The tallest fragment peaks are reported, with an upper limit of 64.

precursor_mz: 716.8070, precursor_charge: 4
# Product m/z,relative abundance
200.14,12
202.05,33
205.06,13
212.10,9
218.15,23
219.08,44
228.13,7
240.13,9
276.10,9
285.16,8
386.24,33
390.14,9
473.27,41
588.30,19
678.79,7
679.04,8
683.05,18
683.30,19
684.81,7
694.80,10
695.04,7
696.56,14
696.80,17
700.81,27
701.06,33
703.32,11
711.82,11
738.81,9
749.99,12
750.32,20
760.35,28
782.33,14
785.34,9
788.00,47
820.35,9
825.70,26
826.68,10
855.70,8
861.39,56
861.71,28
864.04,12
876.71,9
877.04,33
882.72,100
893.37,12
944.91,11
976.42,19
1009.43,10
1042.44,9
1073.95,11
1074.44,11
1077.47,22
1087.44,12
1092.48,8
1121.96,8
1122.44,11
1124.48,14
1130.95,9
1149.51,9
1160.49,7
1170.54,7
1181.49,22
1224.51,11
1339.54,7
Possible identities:
  AM[Oxidation]GNINTEEGRAQHDM[Oxidation]TDTGDDSPAAK - 99%
PTMs: oxidation on M2 and oxidation on M16; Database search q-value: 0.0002; From protein: Uncharacterized protein (RvY_14284-1, A0A1D1VQT6); Position in protein: 20-46; Taxon: Ramazzottius varieornatus; Measured neutral mass: 2863.199 Da; Residues the ladder does not order: A1-M2, E9-Q13, P24-A25, A26-K27
Matched peaks:
218.15	y2
386.24	y4
473.27	y5
588.30	y6
703.32	y7
760.35	y8
861.39	y9
1077.47	y11
1224.51	y12
1339.54	y13
738.81	y14²⁺
1009.43	y19²⁺
1073.95	y20²⁺
1124.48	y21²⁺
749.99	y21³⁺
1181.49	y22²⁺
788.00	y22³⁺
825.70	y23³⁺
882.72	y25³⁺
219.08	b2
276.10	b3
390.14	b4
944.91	b17²⁺
200.14	y2-H2O
228.13	y5-H2O²⁺
1092.48	y21-CH4SO²⁺
212.10	b3-CH4SO
700.81	precursor-CH4SO⁴⁺
205.06	internal M[Oxidation]G
240.13	internal PAA
285.16	internal GNI
701.06	precursor-CH4SO⁴⁺ M+1
750.32	y21³⁺ M+1

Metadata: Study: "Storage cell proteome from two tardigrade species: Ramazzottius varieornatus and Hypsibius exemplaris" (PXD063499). Species in the dataset: Ramazzottius varieornatus and Hypsibius exemplaris. Conditions of this sample: material: storage cells; treatment: starved 48 h. Digestion: trypsin. How were the spectra acquired? On Orbitrap Exploris 480, using HCD.